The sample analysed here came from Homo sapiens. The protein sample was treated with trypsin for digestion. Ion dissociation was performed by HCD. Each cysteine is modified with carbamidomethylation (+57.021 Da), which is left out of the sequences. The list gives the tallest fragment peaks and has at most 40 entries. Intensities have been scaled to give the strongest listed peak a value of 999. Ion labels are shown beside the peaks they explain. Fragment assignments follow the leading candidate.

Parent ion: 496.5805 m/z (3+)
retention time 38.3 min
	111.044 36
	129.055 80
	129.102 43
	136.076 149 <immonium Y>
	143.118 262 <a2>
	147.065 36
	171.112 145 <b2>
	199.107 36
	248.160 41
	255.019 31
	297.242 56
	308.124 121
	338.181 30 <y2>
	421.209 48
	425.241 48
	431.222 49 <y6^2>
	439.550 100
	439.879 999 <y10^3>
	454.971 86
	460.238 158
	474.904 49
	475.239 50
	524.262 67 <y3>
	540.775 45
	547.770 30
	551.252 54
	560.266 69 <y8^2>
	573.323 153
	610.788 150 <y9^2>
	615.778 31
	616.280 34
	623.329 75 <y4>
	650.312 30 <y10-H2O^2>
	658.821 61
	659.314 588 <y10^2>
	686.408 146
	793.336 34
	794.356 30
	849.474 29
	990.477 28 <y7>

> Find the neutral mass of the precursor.
1486.720 Da, found by subtracting 1.00728 from the m/z and multiplying the difference by 3.

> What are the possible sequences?
  AVPTQ(+0.98)ETHVWYR, 0.99